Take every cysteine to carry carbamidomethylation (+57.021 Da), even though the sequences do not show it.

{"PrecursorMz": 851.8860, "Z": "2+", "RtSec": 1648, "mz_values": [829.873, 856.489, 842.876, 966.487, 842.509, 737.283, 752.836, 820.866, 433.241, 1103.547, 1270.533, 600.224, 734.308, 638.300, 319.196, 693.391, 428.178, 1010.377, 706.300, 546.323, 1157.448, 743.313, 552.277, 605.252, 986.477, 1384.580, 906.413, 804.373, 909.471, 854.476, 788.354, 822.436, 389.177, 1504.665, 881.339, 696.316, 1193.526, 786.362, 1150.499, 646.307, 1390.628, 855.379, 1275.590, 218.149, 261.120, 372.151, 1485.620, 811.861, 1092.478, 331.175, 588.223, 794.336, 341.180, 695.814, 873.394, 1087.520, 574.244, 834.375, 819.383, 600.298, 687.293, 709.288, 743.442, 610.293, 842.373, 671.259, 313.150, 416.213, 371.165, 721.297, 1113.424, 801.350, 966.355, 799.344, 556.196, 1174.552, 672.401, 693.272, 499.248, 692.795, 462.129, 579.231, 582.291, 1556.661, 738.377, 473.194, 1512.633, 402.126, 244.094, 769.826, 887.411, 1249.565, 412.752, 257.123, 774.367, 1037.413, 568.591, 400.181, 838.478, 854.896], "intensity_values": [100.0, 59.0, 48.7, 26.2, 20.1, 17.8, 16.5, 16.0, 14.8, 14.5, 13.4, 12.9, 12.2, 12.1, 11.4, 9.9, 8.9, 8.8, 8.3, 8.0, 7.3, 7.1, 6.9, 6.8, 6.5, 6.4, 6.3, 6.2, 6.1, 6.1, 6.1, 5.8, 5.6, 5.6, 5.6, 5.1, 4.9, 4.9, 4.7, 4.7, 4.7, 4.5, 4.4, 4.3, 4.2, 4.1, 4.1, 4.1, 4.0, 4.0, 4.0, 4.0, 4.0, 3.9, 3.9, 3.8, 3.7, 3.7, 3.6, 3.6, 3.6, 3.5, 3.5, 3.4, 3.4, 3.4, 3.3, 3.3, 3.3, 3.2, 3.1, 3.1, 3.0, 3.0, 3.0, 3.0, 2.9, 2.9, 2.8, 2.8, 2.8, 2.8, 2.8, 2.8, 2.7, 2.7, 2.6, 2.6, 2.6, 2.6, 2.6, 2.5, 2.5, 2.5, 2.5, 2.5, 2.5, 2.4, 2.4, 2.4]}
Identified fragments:
218.149 → y2
319.196 → y3
433.241 → y4
546.323 → y5
693.391 → y6
822.436 → y7
909.471 → y8
966.487 → y9
1103.547 → y10
552.277 → y10^2
1275.590 → y12
638.300 → y12^2
1390.628 → y13
695.814 → y13^2
1504.665 → y14
752.836 → y14^2
788.354 → y15^2
313.150 → b3
428.178 → b4
600.224 → b6
737.283 → b7
881.339 → b9
1010.377 → b10
1157.448 → b11
579.231 → b11^2
1270.533 → b12
1384.580 → b13
692.795 → b13^2
1485.620 → b14
743.313 → b14^2
1556.661 → b15
416.213 → y4-17
687.293 → y13-17^2
734.308 → b14-18^2
769.826 → b15-18^2
400.181 → a4
709.288 → a7
842.876 → parent-18^2
402.126 → NDGD internal
696.316 → y13^2 iso1
Call: (+26)-TANDGDHGSEFLNTAK - probable, 85%
PTMs: an acetaldehyde adduct on the N-terminus; Theoretical neutral mass: 1701.7594 Da; Matched intensity: 46%; Backbone bonds with an ion: 14 of 15; Neutral mass: 1701.757 Da; Residues the ladder does not order: G5-D6

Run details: The sample originates from Arabidopsis thaliana. Experimental condition: extract: IgG bead affinity purification, in-gel tryptic digest. Cleaved with trypsin. These spectra were measured on maXis.